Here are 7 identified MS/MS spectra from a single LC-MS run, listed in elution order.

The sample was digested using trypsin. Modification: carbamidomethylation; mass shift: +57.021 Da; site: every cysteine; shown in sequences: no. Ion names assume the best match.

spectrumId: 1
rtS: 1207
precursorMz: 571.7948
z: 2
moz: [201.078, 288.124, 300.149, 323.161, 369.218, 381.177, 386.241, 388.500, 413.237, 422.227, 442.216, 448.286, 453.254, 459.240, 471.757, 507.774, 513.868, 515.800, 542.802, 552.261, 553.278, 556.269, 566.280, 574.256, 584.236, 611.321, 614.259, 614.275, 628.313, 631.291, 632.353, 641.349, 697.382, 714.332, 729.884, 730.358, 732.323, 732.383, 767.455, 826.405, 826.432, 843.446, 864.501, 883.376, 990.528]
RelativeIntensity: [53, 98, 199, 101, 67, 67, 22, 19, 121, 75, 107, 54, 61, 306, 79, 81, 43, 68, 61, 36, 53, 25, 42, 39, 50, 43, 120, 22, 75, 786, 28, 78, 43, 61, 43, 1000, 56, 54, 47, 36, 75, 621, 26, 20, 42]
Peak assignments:
| m/z | ion |
|---|---|
| 459.240 | y3 |
| 631.291 | y5 |
| 730.358 | y6 |
| 843.446 | y7 |
| 422.227 | y7 2+ |
| 471.757 | y8 2+ |
| 300.149 | b3 |
| 413.237 | b4 |
| 442.216 | y3-NH3 |
| 556.269 | y4-H2O |
| 614.275 | y5-NH3 |
| 826.432 | y7-NH3 |
Putative IDs:
1. EAVIVGDHFR | 0.99

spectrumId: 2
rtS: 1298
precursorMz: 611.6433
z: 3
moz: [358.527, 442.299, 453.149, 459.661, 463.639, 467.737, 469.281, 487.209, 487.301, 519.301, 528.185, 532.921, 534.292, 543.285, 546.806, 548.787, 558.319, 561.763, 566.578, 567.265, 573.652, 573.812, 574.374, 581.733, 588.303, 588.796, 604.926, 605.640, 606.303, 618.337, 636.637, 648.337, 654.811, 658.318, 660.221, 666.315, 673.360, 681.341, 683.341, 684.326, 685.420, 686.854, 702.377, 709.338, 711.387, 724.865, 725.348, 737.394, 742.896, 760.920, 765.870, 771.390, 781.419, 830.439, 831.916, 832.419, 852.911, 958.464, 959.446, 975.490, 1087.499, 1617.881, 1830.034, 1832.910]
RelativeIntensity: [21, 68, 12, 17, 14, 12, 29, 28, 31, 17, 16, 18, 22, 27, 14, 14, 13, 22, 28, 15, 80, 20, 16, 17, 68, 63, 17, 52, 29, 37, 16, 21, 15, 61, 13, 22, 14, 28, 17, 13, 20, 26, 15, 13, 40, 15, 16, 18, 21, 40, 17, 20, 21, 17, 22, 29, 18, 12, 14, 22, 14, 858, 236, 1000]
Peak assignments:
| m/z | ion |
|---|---|
| 487.301 | y4 |
| 618.337 | y5 |
| 975.490 | y8 |
| 588.303 | y10 2+ |
| 543.285 | b5 |
| 658.318 | b6 |
| 771.390 | b7 |
| 1087.499 | b10 |
| 709.338 | b13 2+ |
| 765.870 | b14 2+ |
| 958.464 | y8-NH3 |
| 686.854 | y12-NH3 2+ |
| 605.640 | p-H2O 3+ |
| 1832.910 | p |
Putative IDs:
1. RTEGVDLSNDKMALQR | 0.90

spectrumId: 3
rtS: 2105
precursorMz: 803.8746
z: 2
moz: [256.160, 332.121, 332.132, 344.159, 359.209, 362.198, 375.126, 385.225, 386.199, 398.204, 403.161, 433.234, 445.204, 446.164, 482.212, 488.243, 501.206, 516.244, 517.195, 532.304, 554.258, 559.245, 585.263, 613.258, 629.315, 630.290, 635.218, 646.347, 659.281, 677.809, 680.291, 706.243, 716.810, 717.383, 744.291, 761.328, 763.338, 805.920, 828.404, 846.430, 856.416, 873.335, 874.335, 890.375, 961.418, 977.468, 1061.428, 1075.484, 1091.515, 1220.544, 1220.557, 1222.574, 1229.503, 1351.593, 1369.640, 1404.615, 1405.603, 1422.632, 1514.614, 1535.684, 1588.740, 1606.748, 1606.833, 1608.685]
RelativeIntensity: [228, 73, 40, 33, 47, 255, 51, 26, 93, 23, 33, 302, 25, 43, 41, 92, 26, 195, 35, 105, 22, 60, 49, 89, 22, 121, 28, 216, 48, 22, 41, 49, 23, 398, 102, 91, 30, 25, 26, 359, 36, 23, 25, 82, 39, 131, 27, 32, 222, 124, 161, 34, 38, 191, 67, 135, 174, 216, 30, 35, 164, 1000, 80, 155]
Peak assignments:
| m/z | ion |
|---|---|
| 977.468 | y9 |
| 1091.515 | y10 |
| 1220.557 | y11 |
| 1351.593 | y12 |
| 1422.632 | y13 |
| 516.244 | b5 |
| 630.290 | b6 |
| 1404.615 | y13-H2O |
| 1405.603 | y13-NH3 |
| 613.258 | b6-NH3 |
| 1606.748 | p |
Putative IDs:
1. ALAMENM[+15.9949]EANAGLQK | 0.90

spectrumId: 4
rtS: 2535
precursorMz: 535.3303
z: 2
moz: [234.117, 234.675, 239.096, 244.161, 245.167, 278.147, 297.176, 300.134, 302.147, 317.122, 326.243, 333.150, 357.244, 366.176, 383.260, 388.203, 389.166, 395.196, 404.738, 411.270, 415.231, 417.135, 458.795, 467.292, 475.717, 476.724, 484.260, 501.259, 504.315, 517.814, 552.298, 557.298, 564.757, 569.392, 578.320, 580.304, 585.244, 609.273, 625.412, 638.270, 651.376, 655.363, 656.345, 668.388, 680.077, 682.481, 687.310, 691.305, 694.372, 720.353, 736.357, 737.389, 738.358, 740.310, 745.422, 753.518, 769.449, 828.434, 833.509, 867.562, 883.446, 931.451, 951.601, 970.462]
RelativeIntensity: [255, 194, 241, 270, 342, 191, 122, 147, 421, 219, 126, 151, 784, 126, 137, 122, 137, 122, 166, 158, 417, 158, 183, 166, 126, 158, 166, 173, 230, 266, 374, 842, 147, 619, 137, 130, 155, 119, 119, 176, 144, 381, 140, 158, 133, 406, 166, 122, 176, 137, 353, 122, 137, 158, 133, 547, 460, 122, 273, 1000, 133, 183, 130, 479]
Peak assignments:
| m/z | ion |
|---|---|
| 244.161 | y2 |
| 357.244 | y3 |
| 569.392 | y5 |
| 682.481 | y6 |
| 753.518 | y7 |
| 867.562 | y8 |
| 501.259 | b5 |
Putative IDs:
1. TTNAILVLPK | 0.99

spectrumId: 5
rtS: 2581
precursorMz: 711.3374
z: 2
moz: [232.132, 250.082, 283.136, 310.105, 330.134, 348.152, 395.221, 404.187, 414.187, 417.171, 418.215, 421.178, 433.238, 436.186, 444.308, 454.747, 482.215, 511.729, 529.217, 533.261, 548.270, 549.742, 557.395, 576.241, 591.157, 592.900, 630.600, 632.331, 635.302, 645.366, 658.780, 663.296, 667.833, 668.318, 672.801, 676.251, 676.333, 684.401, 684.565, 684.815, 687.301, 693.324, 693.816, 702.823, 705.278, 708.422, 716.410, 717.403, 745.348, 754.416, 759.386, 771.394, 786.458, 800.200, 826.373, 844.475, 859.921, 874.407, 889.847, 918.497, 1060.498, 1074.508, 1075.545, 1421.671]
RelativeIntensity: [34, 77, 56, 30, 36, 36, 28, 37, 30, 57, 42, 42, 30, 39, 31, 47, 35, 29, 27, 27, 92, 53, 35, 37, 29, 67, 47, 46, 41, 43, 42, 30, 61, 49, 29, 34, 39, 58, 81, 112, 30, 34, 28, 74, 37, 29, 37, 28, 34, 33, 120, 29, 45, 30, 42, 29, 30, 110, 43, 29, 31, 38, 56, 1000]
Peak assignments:
| m/z | ion |
|---|---|
| 418.215 | y3 |
| 759.386 | y6 |
| 874.407 | y7 |
| 667.833 | y11 2+ |
| 348.152 | b3 |
| 548.270 | b5 |
| 663.296 | b6 |
| 417.171 | b4-H2O |
| 635.302 | a6 |
| 702.823 | p-NH3 2+ |
| 1421.671 | p |
Putative IDs:
1. SPYSIDQNVWGR | 0.90

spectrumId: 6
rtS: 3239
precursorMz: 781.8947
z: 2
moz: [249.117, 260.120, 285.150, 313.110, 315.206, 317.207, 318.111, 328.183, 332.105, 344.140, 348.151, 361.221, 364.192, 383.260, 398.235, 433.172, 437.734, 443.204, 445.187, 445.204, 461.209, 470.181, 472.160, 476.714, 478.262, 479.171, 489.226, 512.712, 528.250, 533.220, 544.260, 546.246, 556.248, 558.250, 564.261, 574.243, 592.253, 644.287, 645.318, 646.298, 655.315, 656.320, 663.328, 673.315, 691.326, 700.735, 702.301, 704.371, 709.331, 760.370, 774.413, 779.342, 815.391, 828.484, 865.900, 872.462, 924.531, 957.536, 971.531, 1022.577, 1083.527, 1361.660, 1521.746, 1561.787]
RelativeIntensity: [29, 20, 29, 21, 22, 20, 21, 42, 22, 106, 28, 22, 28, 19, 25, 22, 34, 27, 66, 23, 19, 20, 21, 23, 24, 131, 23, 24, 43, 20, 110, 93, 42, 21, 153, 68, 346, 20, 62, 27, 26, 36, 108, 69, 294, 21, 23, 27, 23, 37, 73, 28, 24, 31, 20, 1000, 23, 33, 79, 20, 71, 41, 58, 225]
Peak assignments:
| m/z | ion |
|---|---|
| 704.371 | y6 |
| 872.462 | y8 |
| 971.531 | y9 |
| 249.117 | b2 |
| 479.171 | b4 |
| 592.253 | b5 |
| 691.326 | b6 |
| 574.243 | b5-H2O |
| 673.315 | b6-H2O |
| 564.261 | a5 |
| 663.328 | a6 |
| 328.183 | int(DLV) |
| 332.105 | int(TDD) |
| 445.187 | int(TDDL) |
| 556.248 | int(PANCL) |
| 655.315 | int(PANCLV) |
Putative IDs:
1. FTDDLVPANCLVAK | 0.90

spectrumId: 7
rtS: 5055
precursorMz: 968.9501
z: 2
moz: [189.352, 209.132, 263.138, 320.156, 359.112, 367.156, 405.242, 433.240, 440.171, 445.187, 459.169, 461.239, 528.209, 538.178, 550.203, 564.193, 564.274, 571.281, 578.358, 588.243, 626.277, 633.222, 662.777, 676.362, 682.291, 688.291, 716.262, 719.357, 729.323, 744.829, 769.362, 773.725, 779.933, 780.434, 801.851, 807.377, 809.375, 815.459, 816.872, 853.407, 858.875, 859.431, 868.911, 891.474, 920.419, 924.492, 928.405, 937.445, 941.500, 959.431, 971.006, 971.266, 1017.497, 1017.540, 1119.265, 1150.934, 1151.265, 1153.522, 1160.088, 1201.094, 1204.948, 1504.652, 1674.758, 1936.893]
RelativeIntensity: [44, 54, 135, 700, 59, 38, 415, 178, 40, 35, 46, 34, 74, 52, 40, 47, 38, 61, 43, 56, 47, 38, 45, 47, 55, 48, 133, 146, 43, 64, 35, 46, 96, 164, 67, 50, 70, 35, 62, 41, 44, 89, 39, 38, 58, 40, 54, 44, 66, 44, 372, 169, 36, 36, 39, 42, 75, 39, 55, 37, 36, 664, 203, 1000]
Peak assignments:
| m/z | ion |
|---|---|
| 571.281 | y4 |
| 1017.497 | y8 |
| 1504.652 | y13 |
| 809.375 | y14 2+ |
| 1674.758 | y15 |
| 263.138 | b2 |
| 320.156 | b3 |
| 433.240 | b4 |
| 920.419 | b9 |
| 1936.893 | p |
Putative IDs:
1. VYGLPMDSGPMAFFYNK | 0.90